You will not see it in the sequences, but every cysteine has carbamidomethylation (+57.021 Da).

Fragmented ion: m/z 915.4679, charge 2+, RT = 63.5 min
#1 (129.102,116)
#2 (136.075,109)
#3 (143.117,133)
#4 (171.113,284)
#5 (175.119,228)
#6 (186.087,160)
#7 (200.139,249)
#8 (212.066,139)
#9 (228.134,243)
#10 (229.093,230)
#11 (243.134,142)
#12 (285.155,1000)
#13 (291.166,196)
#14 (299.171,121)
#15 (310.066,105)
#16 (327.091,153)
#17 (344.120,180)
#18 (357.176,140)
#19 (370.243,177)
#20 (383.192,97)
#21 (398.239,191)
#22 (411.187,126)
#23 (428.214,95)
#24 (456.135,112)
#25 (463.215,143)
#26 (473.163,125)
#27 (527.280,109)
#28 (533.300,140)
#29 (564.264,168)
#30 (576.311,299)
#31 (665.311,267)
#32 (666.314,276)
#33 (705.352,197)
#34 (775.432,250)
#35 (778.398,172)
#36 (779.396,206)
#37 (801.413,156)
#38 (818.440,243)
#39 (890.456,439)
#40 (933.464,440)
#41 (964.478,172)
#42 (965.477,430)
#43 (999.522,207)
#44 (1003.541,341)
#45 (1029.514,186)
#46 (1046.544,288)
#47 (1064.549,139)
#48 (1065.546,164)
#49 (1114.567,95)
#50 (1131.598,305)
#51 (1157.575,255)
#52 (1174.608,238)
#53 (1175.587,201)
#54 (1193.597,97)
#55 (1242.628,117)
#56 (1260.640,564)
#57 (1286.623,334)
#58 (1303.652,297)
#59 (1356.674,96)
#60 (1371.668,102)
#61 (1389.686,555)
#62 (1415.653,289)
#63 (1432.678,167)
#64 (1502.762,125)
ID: VANLEEQLDLETK[+43.0058]ER
Assignment confidence: 0.90
Modifications: carbamylation on K13; Chemical formula: C76H128N22O30; Matched intensity: 42%; Bond coverage: 11 of 14; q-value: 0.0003; Source protein: Myosin motor domain-containing protein (DPMN_026642, A0A9D4RDQ0); Position in protein: 1716-1730; Organism: Dreissena polymorpha; Neutral mass: 1828.921 Da
Ion assignments:
a2 143.117
b2 171.113
y1 175.119
b3 285.155
internal ANL 299.171
internal NLE 357.176
a4 370.243
b4 398.239
internal ANLE 428.214
b5 527.280
y4 576.311
y5 705.352
y6-NH3 801.413
y6 818.440
y7 933.464
y8-NH3 1029.514
y8 1046.544
y9-NH3 1157.575
y9 1174.608
y10-NH3 1286.623
y10 1303.652
y11-NH3 1415.653
y11 1432.678

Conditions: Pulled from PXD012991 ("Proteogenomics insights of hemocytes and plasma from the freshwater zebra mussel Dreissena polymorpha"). The sample comes from Dreissena polymorpha. Peptides were generated by digestion with trypsin. These spectra were measured on Q Exactive.